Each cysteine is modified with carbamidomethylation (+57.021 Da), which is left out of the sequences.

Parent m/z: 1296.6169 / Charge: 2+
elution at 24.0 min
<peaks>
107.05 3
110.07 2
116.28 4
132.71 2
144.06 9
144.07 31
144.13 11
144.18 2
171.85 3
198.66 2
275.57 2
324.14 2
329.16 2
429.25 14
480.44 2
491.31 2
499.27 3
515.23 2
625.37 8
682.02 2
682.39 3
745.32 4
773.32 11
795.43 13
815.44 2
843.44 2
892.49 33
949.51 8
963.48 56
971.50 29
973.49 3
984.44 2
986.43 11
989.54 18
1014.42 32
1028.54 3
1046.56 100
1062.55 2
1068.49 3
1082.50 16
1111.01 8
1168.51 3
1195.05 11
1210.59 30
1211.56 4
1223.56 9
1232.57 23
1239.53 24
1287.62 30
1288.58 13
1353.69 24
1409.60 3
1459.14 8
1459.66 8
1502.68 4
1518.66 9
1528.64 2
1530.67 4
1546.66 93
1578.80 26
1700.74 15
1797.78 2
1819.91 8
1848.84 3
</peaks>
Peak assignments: y5 = 429.25 | y7 = 625.37 | y8 = 682.39 | y9 = 795.43 | y10 = 892.49 | y11 = 949.51 | y12 = 1046.56 | y15 = 1353.69 | y18 = 1578.80 | y21 = 1819.91 | y27^2+ = 1210.59 | b3 = 329.16 | b5 = 515.23 | b8 = 773.32 | b11 = 1014.42 | b13 = 1168.51 | b14 = 1239.53 | b16 = 1409.60 | b17 = 1546.66 | b19 = 1700.74 | b20 = 1797.78 | b22^2+ = 984.44 | b24^2+ = 1082.50 | b25^2+ = 1111.01 | b27^2+ = 1195.05 | b28^2+ = 1223.56 | y23-H2O^2+ = 973.49 | b17-H2O = 1528.64 | a8 = 745.32 | a11 = 986.43 | a17 = 1518.66 | prec-H2O^2+ = 1287.62 | imm. H = 110.07
Candidates:
1. GDRGENGSP(+15.99)GAPGAP(+15.99)GHPGPP(+15.99)GPVGPAGK, more likely than not, 70%
2. something unlisted, less likely, 30%
Measured neutral mass: 2591.219 Da

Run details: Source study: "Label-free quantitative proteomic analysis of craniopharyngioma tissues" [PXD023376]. Source organism: Homo sapiens. Conditions of this sample: material: tumor tissue; clinical group: papillary craniopharyngioma. Cleaved with trypsin. The peptide ions were fragmented by HCD; the mass spectrometer was Q Exactive Plus.